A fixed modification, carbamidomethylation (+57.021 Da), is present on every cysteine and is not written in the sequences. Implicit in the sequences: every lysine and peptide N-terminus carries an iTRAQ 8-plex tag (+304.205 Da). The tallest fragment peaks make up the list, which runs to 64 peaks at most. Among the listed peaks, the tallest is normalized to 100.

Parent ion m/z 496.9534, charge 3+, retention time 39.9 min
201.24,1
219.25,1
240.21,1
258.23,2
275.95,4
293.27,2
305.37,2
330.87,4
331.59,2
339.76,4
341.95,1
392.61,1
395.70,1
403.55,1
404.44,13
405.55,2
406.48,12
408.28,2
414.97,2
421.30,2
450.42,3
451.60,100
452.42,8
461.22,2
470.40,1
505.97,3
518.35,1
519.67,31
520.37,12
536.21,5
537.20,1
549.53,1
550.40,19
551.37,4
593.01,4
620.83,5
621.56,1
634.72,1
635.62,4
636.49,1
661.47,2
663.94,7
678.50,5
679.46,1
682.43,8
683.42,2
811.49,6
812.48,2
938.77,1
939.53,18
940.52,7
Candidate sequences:
- VDYEQVK, 0.98
Error: -4.1 ppm | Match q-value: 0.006 | Protein: non-specific serine/threonine protein kinase (Mapkapk2, Q80ZF4) | Residues: 351-357 | Order not fixed by the main ion series: V1-Y3
Fragment matches:
* 275.95 = y2^2
* 339.76 = y3^2
* 404.44 = y4^2 or b1
* 406.48 = b4^2
* 451.60 = y1
* 452.42 = y1+i
* 519.67 = b6^2
* 550.40 = y2
* 551.37 = y2+i
* 678.50 = y3
* 679.46 = y3+i
* 682.43 = b3
* 683.42 = b3+i
* 811.49 = b4
* 812.48 = b4+i
* 939.53 = b5
* 940.52 = b5+i

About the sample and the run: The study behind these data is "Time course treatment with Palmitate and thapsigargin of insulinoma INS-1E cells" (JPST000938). The specimen is from Rattus rattus. Experimental condition: material: INS-1E insulinoma cells; strain: INS-1E. Protein cleavage by trypsin. Instrument = LTQ Orbitrap Velos; fragmentation = CID. Fragment tolerance: 0.5 m/z.